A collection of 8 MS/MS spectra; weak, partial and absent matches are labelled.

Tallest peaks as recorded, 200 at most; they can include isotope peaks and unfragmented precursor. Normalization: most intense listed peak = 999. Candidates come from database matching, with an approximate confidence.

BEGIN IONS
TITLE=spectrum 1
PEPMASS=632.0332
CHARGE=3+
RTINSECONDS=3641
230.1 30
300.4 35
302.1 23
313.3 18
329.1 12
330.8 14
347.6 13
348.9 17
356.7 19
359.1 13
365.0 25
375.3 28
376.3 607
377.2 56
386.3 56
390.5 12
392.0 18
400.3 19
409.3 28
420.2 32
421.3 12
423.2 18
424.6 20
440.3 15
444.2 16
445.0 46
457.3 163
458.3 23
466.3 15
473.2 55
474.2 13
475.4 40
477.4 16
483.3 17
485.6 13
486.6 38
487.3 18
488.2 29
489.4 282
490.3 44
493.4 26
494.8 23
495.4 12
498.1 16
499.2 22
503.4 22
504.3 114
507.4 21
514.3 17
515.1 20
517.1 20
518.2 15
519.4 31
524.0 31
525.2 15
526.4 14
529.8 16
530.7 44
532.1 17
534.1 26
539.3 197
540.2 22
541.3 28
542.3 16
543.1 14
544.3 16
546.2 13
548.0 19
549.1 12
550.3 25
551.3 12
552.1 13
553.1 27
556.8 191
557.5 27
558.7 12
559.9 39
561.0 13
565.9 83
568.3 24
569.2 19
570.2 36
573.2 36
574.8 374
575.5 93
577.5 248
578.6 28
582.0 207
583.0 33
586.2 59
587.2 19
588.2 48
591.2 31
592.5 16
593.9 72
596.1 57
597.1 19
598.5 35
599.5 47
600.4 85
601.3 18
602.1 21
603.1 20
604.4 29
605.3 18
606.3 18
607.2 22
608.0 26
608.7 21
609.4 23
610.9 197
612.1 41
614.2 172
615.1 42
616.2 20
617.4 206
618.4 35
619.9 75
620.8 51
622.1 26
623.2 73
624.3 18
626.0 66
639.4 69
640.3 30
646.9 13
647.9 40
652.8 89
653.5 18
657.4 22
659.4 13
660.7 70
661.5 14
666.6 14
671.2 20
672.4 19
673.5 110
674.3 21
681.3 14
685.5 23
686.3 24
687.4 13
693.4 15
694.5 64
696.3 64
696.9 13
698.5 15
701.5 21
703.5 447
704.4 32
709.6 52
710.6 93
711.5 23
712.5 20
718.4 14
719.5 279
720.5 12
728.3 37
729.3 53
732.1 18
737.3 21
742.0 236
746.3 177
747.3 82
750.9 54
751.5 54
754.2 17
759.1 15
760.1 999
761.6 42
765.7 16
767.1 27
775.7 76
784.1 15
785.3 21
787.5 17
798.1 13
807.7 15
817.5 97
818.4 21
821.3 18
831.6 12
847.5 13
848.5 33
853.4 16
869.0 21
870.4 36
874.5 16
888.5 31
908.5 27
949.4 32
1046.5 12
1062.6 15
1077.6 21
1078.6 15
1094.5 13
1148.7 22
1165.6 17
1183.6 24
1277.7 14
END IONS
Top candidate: VK(+229.16)PFM(+15.99)TGAAEQIK(+229.16) (high)
Formula: C80[13C]8H146N18[15N]2O23S
Monoisotopic mass: 1893.0800 Da
Explained intensity: 43%
Order taken from the database: V1-K2, P3-F4, T6-G7
Fragment matches: 376.3 (y1), 377.2 (y1 iso1), 457.3 (b2), 458.3 (b2 iso1), 489.4 (y2), 490.3 (y2 iso1), 504.3 (b7 2+), 539.3 (b8 2+), 565.9 (b9-H2O 2+), 574.8 (b9 2+), 600.4 (y3-NH3), 601.3 (y3-NH3 iso1), 617.4 (y3), 618.4 (y3 iso1), 673.5 (a4), 701.5 (b4), 703.5 (b11 2+), 710.6 (y11-H2O 2+), 719.5 (y11 2+), 760.1 (b12 2+), 817.5 (y5), 818.4 (y5 iso1), 848.5 (b5), 888.5 (y6), 1077.6 (b8), 1078.6 (b8 iso1), 1148.7 (b9)

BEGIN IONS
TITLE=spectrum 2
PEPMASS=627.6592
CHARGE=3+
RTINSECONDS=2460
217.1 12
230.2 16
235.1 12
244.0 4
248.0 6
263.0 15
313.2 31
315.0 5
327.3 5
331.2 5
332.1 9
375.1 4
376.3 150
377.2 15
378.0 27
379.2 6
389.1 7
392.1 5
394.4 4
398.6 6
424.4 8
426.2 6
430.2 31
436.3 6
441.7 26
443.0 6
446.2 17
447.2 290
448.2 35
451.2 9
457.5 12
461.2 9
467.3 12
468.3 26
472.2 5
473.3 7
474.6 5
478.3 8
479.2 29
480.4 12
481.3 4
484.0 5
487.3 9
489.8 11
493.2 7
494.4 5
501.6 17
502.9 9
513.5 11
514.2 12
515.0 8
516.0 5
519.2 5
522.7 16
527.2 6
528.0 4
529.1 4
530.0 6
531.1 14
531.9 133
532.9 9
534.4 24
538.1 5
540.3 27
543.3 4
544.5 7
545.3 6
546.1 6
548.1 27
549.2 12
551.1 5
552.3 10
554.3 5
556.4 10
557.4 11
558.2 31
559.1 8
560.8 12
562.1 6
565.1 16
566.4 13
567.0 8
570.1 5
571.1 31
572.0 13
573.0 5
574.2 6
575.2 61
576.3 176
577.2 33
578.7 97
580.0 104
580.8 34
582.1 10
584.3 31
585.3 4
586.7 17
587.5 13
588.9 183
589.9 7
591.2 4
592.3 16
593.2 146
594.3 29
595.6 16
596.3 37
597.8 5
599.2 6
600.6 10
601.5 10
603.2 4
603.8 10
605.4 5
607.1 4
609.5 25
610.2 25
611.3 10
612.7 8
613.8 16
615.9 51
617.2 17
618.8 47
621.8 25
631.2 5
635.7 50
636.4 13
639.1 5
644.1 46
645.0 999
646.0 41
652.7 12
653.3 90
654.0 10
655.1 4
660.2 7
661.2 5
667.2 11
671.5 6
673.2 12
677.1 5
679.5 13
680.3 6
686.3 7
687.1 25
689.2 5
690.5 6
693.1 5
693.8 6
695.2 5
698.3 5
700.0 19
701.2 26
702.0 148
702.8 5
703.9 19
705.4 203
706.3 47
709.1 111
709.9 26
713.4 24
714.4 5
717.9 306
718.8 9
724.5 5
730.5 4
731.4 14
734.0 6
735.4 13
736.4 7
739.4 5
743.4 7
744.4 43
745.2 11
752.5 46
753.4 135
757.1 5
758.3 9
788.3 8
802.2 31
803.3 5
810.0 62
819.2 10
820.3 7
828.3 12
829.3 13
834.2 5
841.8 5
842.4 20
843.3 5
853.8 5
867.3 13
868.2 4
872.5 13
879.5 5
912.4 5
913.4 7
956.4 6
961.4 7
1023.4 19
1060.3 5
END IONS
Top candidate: FDDTNPEK(+229.16)EEAK(+229.16) (high)
Formula: C76[13C]8H131N17[15N]2O29
Monoisotopic mass: 1879.9569 Da
Explained intensity: 65%
Organism: Homo sapiens
Order taken from the database: none
Fragment matches: 376.3 (y1), 377.2 (y1 iso1), 378.0 (b3), 379.2 (b3 iso1), 447.2 (y2), 448.2 (y2 iso1), 479.2 (b4), 531.9 (y5 2+), 575.2 (b5-H2O), 576.3 (y3), 577.2 (y3 iso1), 578.7 (y11 3+), 580.0 (b8-H2O 2+), 588.9 (b8 2+), 593.2 (b5), 594.3 (b5 iso1), 596.3 (y6 2+), 645.0 (y7 2+), 653.3 (b9 2+), 702.0 (y8 2+), 705.4 (y4), 706.3 (y4 iso1), 709.1 (b10-H2O 2+), 717.9 (b10 2+), 752.5 (y9 2+), 753.4 (b11 2+), 802.2 (b7-NH3), 803.3 (b7-NH3 iso1), 810.0 (y10 2+)

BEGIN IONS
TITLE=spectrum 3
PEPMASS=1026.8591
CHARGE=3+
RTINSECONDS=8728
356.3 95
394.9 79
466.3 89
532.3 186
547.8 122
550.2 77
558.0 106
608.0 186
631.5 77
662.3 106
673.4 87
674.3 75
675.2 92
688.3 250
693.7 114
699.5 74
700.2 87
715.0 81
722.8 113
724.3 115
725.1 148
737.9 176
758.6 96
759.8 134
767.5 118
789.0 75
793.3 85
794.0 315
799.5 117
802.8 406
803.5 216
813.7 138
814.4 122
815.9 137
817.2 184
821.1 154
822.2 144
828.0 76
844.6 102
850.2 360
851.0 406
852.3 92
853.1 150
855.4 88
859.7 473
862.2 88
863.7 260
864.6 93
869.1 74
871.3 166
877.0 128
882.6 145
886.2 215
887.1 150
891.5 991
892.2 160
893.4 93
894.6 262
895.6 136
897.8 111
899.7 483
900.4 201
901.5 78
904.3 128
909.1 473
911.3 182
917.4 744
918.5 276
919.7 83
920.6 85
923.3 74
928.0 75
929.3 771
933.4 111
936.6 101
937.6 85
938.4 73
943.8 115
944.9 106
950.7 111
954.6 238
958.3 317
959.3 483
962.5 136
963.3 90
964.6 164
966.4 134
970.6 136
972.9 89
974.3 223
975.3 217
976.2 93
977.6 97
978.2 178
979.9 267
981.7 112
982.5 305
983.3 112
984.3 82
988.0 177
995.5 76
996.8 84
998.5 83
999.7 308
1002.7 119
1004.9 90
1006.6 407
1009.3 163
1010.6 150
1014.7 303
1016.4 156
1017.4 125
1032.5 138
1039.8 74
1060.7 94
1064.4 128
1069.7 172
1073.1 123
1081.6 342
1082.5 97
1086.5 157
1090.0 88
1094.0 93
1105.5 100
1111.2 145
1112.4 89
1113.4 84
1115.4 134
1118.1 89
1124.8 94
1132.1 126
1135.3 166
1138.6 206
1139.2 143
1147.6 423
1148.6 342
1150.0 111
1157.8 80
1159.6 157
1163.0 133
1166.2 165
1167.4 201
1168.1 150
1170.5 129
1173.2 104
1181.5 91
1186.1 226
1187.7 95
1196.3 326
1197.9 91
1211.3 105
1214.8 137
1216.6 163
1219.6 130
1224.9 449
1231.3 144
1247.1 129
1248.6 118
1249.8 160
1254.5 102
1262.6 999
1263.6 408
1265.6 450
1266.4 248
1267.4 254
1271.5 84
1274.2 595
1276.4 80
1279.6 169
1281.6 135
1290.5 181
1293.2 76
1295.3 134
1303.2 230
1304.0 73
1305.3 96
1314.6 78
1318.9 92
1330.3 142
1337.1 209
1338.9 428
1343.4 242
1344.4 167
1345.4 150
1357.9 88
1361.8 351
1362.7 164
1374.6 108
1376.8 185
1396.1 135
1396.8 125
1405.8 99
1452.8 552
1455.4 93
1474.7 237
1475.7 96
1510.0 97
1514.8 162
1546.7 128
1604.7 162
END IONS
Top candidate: TLGLYGK(+229.16)DQQEAALVDMVNDGVEDLR (high)
Formula: C129[13C]4H217N34[15N]O46S
Monoisotopic mass: 3077.5542 Da
Explained intensity: 27%
Organism: Homo sapiens
Order taken from the database: T1-K7, D8-A13, M17-V18, D24-L25
Fragment matches: 532.3 (y4), 631.5 (y5), 688.3 (y6), 737.9 (y13 2+), 794.0 (b13-H2O 2+), 802.8 (b13 2+), 803.5 (y7), 859.7 (b14 2+), 909.1 (b15 2+), 917.4 (y8), 918.5 (y8 iso1), 962.5 (b7), 963.3 (b7 iso1), 1081.6 (b18 2+), 1147.6 (y10), 1148.6 (y10 iso1), 1196.3 (b20 2+), 1224.9 (b21 2+), 1262.6 (y11), 1263.6 (y11 iso1), 1274.2 (b22 2+), 1338.9 (b23 2+), 1361.8 (y12), 1362.7 (y12 iso1), 1452.8 (b25 2+), 1474.7 (y13), 1475.7 (y13 iso1), 1604.7 (b13)

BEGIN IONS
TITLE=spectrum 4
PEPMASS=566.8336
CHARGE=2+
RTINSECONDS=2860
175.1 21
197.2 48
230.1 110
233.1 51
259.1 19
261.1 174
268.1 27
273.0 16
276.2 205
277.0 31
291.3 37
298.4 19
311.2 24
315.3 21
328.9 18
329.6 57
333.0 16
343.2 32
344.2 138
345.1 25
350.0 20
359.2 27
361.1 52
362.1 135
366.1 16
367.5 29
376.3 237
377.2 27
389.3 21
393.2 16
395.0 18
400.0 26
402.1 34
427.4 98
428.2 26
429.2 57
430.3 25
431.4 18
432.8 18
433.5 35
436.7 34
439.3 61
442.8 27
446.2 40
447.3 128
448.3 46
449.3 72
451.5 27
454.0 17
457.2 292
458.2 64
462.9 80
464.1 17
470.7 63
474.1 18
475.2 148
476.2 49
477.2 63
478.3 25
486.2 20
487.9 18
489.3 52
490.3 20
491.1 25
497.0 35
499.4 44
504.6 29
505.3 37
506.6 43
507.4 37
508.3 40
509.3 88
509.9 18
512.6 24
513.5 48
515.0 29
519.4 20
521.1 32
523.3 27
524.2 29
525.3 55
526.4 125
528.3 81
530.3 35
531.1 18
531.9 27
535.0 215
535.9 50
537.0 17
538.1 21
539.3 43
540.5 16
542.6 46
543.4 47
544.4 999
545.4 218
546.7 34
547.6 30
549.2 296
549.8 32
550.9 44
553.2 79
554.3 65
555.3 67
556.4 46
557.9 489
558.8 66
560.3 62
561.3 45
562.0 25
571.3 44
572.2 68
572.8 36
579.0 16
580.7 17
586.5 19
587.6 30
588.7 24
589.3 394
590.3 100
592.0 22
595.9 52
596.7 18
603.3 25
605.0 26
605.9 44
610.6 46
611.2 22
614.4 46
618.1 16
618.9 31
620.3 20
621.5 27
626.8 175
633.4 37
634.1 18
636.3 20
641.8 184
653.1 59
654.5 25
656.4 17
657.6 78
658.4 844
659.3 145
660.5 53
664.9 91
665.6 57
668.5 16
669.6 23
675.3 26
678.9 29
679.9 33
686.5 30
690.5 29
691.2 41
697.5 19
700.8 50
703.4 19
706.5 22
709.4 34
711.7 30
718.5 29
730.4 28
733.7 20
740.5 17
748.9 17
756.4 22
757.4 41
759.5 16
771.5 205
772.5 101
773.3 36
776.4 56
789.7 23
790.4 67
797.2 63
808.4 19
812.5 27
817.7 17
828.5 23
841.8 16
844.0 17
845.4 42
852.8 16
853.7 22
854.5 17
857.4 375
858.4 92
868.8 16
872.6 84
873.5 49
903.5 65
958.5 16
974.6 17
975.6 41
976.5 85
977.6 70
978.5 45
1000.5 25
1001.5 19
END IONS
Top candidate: M(+15.99)LTINPAK(+229.16) (high)
Formula: C47[13C]4H90N11[15N]O14S
Monoisotopic mass: 1131.6525 Da
Explained intensity: 42%
Order taken from the database: M1-L2
Fragment matches: 233.1 (a2), 261.1 (b2), 344.2 (b3-H2O), 362.1 (b3), 376.3 (y1), 377.2 (y1 iso1), 447.3 (y2), 448.3 (y2 iso1), 457.2 (b4-H2O), 458.2 (b4-H2O iso1), 475.2 (b4), 476.2 (b4 iso1), 526.4 (y3-H2O), 544.4 (y3), 545.4 (y3 iso1), 557.9 (prec-H2O 2+), 571.3 (b5-H2O), 589.3 (b5), 590.3 (b5 iso1), 658.4 (y4), 659.3 (y4 iso1), 757.4 (b7), 771.5 (y5), 772.5 (y5 iso1), 872.6 (y6), 873.5 (y6 iso1)

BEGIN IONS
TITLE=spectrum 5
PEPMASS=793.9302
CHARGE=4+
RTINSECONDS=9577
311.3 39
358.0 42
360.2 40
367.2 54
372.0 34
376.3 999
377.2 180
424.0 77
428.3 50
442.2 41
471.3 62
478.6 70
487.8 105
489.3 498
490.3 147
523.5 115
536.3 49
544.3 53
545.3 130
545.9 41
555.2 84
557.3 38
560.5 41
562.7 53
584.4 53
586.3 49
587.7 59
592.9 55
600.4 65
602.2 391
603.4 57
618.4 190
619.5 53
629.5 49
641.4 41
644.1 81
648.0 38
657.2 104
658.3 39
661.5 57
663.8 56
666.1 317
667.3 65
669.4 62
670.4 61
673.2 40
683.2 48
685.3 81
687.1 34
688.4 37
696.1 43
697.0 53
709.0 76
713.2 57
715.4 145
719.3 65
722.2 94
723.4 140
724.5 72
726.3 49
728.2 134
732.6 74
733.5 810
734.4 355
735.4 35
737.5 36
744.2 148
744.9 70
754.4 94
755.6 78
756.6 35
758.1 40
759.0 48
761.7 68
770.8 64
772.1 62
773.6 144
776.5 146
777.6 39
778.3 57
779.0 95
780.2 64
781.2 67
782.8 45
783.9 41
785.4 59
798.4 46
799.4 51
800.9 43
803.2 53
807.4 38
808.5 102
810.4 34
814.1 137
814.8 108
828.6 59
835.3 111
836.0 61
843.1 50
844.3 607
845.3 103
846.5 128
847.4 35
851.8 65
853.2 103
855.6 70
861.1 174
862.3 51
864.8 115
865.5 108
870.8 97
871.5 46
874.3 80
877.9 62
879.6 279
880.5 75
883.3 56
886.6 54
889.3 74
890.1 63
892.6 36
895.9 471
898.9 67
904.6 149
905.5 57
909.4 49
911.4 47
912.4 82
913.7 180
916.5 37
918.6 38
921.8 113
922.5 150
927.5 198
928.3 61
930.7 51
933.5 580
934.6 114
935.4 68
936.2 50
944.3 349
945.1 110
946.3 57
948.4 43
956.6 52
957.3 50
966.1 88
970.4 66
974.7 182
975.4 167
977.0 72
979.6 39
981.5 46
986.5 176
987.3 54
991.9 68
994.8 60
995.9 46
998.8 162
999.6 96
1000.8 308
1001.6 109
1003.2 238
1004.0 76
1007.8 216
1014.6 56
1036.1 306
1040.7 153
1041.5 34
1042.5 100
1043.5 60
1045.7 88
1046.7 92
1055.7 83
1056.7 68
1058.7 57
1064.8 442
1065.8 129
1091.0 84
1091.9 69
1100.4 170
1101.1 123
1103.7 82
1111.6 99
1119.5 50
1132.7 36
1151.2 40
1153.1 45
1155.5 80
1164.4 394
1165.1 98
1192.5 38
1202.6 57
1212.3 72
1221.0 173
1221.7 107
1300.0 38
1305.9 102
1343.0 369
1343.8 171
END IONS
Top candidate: (+229.16)-KLDGETTDLQDQIAELQAQIDELK(+229.16) (low) or K(+229.16)LDGETTDLQDQIAELQAQIDELK(+229.16) (low)
Organism: Homo sapiens
Fragment matches (first sequence): 376.3 (y1), 377.2 (y1 iso1), 487.8 (b7 2+ or y6 2+), 489.3 (y2), 490.3 (y2 iso1), 523.5 (y7 2+), 545.3 (b8 2+), 602.2 (b9 2+), 618.4 (y3), 619.5 (y3 iso1), 644.1 (y9 2+), 666.1 (b10 2+), 715.4 (y4-H2O), 723.4 (b11 2+), 733.5 (y4), 734.4 (y4 iso1), 744.2 (y11 2+), 754.4 (b5-H2O), 844.3 (b13 2+), 846.5 (y5), 847.4 (y5 iso1), 864.8 (y13 2+), 879.6 (b14 2+), 944.3 (b15 2+), 974.7 (y6 or b7), 986.5 (y15 2+), 1000.8 (b16 2+), 1042.5 (y16 2+), 1045.7 (y7), 1064.8 (b17 2+), 1100.4 (y17 2+ or b18 2+), 1164.4 (b19 2+), 1221.0 (b20 2+), 1343.0 (b22 2+)

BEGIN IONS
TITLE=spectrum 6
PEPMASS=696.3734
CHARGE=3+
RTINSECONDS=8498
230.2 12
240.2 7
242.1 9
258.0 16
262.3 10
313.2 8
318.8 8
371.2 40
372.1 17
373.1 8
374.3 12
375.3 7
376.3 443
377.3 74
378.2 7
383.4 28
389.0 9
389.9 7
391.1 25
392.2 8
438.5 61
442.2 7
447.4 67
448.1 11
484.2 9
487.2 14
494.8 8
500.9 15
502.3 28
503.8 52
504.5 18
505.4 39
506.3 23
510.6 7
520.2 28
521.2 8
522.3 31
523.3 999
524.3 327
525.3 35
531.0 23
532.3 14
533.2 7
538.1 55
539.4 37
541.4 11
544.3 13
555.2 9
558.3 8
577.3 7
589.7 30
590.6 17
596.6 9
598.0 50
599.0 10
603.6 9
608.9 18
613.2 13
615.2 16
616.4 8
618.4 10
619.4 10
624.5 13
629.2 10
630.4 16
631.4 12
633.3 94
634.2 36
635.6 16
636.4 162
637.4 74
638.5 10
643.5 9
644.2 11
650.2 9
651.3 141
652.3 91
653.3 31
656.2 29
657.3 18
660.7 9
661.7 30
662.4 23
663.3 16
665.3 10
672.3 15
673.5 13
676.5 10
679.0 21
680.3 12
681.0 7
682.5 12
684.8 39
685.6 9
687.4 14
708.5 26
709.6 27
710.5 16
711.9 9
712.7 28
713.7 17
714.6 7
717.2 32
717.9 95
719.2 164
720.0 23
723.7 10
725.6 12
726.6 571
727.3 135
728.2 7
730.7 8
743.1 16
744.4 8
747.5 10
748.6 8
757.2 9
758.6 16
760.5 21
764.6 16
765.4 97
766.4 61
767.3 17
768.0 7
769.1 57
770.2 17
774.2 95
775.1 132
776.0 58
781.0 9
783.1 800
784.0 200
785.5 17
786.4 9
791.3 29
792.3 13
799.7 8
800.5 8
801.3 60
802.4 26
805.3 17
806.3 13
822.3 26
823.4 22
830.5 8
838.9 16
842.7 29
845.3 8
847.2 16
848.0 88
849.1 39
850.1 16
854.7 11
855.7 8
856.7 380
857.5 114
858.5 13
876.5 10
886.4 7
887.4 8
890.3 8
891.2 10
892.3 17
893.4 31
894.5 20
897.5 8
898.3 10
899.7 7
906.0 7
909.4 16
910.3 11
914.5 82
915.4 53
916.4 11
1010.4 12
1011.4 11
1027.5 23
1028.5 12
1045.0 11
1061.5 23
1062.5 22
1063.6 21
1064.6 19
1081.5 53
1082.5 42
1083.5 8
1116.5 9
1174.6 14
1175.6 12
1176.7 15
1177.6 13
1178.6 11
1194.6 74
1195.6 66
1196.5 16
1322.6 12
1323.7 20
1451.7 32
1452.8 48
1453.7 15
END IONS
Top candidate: MSATFIGNSTAIQELFK(+229.16) (high)
Formula: C91[13C]4H152N21[15N]O28S
Monoisotopic mass: 2086.0972 Da
Explained intensity: 57%
Order taken from the database: M1-T4, F5-I6, G7-N8, S9-A11
Fragment matches: 376.3 (y1), 377.3 (y1 iso1), 383.4 (y4 2+), 391.1 (b4), 392.2 (b4 iso1), 503.8 (y6 2+), 505.4 (y2-H2O), 520.2 (b5-H2O), 521.2 (b5-H2O iso1), 523.3 (y2), 524.3 (y2 iso1), 598.0 (b12 2+), 633.3 (y9 2+ or b6-H2O), 636.4 (y3), 637.4 (y3 iso1), 651.3 (b6), 719.2 (y11 2+), 726.6 (b14 2+), 765.4 (y4), 774.2 (b15-H2O 2+), 783.1 (b15 2+), 822.3 (b8), 856.7 (b16 2+), 893.4 (y5), 894.5 (y5 iso1), 1081.5 (b11), 1082.5 (b11 iso1), 1194.6 (b12), 1195.6 (b12 iso1), 1451.7 (b14)

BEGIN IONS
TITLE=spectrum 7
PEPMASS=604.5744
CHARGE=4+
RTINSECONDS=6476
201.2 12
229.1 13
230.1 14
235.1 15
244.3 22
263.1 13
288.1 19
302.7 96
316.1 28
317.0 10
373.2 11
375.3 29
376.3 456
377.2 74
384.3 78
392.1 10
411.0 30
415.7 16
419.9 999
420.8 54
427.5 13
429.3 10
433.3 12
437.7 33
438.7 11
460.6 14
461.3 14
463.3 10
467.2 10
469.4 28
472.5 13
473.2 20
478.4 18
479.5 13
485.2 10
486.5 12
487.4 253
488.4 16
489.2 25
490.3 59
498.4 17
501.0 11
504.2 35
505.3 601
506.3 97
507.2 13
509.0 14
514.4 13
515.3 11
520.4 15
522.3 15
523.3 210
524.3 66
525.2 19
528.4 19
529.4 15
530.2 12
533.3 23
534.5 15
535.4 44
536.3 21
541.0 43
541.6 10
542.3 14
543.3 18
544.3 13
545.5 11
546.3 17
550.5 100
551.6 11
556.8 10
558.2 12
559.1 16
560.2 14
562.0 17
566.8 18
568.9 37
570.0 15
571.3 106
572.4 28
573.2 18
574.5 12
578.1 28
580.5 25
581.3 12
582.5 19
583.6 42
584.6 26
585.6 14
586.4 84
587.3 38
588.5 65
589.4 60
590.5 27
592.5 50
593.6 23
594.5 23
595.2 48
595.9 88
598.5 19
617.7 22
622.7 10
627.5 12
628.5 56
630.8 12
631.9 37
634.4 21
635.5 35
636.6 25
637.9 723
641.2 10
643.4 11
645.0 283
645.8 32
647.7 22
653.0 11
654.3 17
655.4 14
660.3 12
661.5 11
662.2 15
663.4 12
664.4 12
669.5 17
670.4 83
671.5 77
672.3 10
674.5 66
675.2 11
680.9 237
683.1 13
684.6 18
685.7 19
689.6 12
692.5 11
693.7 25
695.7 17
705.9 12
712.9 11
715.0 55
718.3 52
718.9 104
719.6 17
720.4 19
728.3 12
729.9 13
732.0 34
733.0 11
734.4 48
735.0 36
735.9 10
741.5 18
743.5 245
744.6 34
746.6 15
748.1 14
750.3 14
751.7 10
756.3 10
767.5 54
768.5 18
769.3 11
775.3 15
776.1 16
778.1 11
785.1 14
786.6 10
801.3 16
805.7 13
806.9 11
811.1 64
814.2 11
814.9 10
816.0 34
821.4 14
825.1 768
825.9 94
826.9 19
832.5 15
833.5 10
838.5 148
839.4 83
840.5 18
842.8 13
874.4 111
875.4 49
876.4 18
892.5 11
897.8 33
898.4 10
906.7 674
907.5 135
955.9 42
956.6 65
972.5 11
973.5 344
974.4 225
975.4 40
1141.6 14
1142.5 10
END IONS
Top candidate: LHDVEHVLIDVGTGYYVEK(+229.16) (high)
Formula: C108[13C]4H172N25[15N]O33
Monoisotopic mass: 2414.2685 Da
Explained intensity: 38%
Organism: Homo sapiens
Order taken from the database: L1-T13
Fragment matches: 302.7 (y3 2+), 376.3 (y1), 377.2 (y1 iso1), 487.4 (y2-H2O), 488.4 (y2-H2O iso1), 505.3 (y2), 506.3 (y2 iso1), 550.5 (b15 3+), 586.4 (b10 2+ or y3-H2O), 637.9 (b17 3+), 715.0 (b13 2+), 743.5 (b14 2+), 767.5 (y4), 768.5 (y4 iso1), 825.1 (b15 2+), 906.7 (b16 2+)

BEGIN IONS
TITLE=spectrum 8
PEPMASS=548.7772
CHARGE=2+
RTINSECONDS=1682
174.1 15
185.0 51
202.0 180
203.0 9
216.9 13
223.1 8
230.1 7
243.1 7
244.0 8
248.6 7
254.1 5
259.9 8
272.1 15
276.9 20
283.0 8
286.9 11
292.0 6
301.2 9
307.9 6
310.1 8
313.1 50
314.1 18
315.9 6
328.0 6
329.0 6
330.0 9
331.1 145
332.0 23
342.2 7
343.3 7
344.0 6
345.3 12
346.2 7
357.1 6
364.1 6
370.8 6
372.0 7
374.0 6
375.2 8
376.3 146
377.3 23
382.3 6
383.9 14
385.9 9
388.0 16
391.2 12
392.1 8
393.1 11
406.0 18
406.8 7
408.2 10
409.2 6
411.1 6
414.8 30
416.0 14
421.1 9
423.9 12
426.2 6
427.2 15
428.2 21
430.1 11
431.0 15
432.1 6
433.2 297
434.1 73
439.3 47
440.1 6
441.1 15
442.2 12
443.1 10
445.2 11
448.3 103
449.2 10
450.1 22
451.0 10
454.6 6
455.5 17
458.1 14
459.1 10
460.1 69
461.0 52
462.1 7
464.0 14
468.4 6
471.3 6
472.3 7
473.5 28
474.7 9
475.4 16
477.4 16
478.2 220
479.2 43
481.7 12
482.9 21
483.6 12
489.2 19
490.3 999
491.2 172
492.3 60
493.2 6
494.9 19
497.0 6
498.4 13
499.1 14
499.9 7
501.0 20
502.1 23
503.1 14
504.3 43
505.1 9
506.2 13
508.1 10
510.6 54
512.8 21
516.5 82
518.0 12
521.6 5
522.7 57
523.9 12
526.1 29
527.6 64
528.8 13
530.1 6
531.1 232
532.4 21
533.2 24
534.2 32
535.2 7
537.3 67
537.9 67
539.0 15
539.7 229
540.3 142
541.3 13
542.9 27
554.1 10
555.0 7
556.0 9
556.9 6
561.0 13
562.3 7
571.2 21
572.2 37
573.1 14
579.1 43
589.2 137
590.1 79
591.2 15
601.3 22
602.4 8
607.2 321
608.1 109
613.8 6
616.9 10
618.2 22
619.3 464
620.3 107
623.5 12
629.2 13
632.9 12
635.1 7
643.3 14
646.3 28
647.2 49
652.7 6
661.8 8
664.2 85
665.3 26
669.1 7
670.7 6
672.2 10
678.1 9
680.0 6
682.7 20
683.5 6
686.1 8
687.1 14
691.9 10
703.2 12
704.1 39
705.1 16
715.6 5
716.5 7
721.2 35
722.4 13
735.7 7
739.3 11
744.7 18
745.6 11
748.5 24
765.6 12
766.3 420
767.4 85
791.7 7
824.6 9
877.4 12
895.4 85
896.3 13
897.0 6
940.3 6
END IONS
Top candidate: NSEFEGGK(+229.16) (high)
Formula: C44[13C]4H74N11[15N]O17
Monoisotopic mass: 1095.5399 Da
Explained intensity: 63%
Organism: Homo sapiens
Order taken from the database: N1-S2
Fragment matches: 185.0 (b2-NH3), 202.0 (b2), 313.1 (b3-H2O), 331.1 (b3), 376.3 (y1), 377.3 (y1 iso1), 433.2 (y2), 434.1 (y2 iso1), 448.3 (y6 2+), 460.1 (b4-H2O), 478.2 (b4), 479.2 (b4 iso1), 490.3 (y3), 491.2 (y3 iso1), 539.7 (prec-H2O 2+), 589.2 (b5-H2O), 601.3 (y4-H2O), 602.4 (y4-H2O iso1), 607.2 (b5), 608.1 (b5 iso1), 619.3 (y4), 620.3 (y4 iso1), 646.3 (b6-H2O), 647.2 (b6-NH3), 664.2 (b6), 665.3 (b6 iso1), 704.1 (b7-NH3), 705.1 (b7-NH3 iso1), 721.2 (b7), 748.5 (y5-H2O), 766.3 (y5), 767.4 (y5 iso1), 895.4 (y6), 896.3 (y6 iso1)

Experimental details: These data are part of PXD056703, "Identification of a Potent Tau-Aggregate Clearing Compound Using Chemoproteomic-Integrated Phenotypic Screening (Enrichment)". The analysed material came from Homo sapiens. Sample details: strain: SH-SY5Y; material: cell lysate; extract: streptavidin enrichment of probe-labelled proteins. Digestion: trypsin. The instrument was Orbitrap Fusion Lumos, and the fragmentation method was CID. The fragment scans are low resolution (about ±0.5 m/z).